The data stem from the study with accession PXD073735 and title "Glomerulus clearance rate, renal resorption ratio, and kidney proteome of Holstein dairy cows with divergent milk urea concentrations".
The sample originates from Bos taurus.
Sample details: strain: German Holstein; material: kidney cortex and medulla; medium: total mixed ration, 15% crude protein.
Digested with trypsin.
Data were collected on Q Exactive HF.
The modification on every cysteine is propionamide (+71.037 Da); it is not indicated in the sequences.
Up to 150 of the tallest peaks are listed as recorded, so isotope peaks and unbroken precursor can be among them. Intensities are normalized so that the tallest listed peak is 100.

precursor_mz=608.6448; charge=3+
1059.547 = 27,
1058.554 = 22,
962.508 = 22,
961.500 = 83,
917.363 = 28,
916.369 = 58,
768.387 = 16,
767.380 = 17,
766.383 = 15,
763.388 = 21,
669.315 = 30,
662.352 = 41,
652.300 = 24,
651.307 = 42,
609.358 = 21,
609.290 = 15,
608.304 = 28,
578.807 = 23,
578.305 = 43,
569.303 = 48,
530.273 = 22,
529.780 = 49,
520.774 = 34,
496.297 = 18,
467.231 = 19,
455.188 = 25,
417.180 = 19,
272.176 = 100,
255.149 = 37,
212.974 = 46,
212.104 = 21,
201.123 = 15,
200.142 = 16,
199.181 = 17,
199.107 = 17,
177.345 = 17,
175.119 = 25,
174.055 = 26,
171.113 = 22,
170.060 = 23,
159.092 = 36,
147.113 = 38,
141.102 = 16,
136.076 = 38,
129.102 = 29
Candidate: DGPNALTPPPTTPEW[+3.9949]VK
Match confidence: speculative
Could also be: none close
Fragment ions: 129.102 (y1-H2O) | 147.113 (y1) | 159.092 (W immonium) | 171.113 (int TP-CO) | 199.107 (int TP) | 212.104 (int PN) | 417.180 (int PEW[+3.9949]) | 455.188 (b5) | 520.774 (y9-H2O++) | 529.780 (y9++) | 569.303 (y10-H2O++) | 578.305 (y10++) | 578.807 (y10++ iso1) | 651.307 (b7-H2O) | 652.300 (b7-NH3) | 662.352 (y5) | 669.315 (b7) | 766.383 (b8) | 961.500 (y8) | 962.508 (y8 iso1) | 1058.554 (y9)